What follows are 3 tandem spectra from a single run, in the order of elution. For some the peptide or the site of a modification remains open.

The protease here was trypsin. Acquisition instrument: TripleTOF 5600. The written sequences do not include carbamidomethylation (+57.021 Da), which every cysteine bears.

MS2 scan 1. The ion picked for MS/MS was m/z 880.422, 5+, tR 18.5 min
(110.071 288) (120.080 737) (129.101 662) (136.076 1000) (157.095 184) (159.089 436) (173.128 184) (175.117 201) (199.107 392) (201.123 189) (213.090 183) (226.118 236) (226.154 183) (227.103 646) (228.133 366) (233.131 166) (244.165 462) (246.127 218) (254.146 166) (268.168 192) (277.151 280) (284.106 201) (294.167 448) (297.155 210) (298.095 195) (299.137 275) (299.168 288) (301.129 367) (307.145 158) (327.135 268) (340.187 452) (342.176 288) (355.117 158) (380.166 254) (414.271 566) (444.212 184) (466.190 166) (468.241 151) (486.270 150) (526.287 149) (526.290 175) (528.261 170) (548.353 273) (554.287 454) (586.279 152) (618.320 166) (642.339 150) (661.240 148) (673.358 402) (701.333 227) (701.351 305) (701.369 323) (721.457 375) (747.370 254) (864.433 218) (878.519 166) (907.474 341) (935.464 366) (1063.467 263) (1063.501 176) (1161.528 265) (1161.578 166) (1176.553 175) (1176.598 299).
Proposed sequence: no confident match

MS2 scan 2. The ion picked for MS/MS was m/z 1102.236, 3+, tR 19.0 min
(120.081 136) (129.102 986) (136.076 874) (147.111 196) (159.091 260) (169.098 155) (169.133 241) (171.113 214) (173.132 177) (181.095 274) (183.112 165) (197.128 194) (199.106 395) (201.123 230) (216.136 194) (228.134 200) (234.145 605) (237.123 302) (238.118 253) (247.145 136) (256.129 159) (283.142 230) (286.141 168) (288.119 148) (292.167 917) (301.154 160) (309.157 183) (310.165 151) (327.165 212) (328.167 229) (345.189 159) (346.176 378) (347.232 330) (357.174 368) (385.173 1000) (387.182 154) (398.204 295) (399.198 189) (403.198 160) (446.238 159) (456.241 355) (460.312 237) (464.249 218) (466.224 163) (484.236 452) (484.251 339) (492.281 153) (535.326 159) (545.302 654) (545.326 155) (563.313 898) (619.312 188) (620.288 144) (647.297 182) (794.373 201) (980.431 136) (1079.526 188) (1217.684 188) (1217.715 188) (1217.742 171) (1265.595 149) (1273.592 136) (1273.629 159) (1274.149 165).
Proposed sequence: VTYKAPVPTGEVYFADSFDRGTLSGWILSK
Match probability: 90%
Competing matches: none in contention
Modifications: none
Monoisotopic mass: 3303.6816 Da
Order not fixed by the main ion series: V1-T2, Y3-K4, P6-V7, P8-D19, R20-W26
Ion assignments: 147.111 [y1], 234.145 [y2], 347.232 [y3], 460.312 [y4], 1217.715 [y11], 1273.629 [y23(2+)], 201.123 [b2], 492.281 [b4], 563.313 [b5], 129.102 [y1-H2O], 216.136 [y2-H2O], 183.112 [b2-H2O], 346.176 [b3-H2O], 545.302 [b5-H2O], 535.326 [a5], 238.118 [int(PTG-H2O)], 256.129 [int(PTG)], 286.141 [int(GEV)], 288.119 [int(TGE)], 385.173 [int(PTGE)], 464.249 [int(TYKA)], 484.236 [int(PTGEV)], 120.081 [imm(F)], 136.076 [imm(Y)], 159.091 [imm(W)]

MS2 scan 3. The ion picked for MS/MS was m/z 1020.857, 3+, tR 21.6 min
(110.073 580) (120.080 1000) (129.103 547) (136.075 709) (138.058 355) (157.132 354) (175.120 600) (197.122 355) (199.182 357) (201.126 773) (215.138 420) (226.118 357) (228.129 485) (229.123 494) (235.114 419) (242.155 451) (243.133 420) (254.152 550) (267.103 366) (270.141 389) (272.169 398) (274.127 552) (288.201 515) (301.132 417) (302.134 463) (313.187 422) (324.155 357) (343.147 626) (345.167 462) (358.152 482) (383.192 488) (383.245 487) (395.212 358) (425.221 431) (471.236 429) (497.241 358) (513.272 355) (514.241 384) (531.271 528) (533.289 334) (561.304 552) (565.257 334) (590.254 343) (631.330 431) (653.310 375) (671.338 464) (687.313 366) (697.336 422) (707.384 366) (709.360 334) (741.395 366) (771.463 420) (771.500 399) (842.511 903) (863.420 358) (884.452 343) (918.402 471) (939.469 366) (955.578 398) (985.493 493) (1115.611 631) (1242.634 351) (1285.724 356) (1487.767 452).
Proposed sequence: YHGLSSLCNLGCVLSNGLCLAGLALEIR
Match probability: 90%
Competing matches: none in contention
Modifications: only the fixed ones
Monoisotopic mass: 3059.5355 Da
Order not fixed by the main ion series: Y1-H2, S5-C8, N9-N16, G17-L18, G22-E26
Ion assignments: 175.120 [y1], 288.201 [y2], 771.463 [y7], 842.511 [y8], 955.578 [y9], 1115.611 [y10], 1285.724 [y12], 301.132 [b2], 358.152 [b3], 471.236 [b4], 918.402 [b8], 313.187 [int(AGLA)], 110.073 [imm(H)], 136.075 [imm(Y)]